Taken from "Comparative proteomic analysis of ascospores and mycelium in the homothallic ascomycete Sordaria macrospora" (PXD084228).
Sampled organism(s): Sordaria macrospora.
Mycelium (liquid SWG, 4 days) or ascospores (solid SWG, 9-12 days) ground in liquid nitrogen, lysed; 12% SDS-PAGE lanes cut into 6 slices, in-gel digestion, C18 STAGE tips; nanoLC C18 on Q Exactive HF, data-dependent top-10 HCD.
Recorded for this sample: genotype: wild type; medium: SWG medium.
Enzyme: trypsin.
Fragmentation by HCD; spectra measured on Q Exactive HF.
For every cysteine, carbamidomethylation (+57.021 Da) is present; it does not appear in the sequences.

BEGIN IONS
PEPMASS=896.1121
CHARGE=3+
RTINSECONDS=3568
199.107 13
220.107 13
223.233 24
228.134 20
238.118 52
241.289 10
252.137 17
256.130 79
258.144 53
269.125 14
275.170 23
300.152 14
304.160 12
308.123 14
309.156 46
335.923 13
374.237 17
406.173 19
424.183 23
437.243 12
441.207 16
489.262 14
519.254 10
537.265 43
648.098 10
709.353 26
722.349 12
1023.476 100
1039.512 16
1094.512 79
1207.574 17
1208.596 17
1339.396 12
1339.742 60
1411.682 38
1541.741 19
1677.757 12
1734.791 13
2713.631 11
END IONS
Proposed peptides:
1. GPTANIDAIVGHEGFLAGAS[Formyl]AGYDVQK | very low
Precursor neutral mass: 2685.314 Da
Fragment assignments: {"199.107": "internal-PT", "228.134": "a3+", "238.118": "b3-H2O+", "256.130": "b3+", "258.144": "y2-NH3+", "275.170": "y2+", "300.152": "internal-IDA", "309.156": "b4-H2O+", "374.237": "y3+", "424.183": "b5-NH3+", "441.207": "b5+", "489.262": "y4+", "537.265": "b6-NH3+", "709.353": "y6+", "722.349": "b8-H2O+", "1023.476": "y10+", "1094.512": "y11+", "1207.574": "y12+", "1411.682": "y14+", "1677.757": "y16+", "1734.791": "y17+"}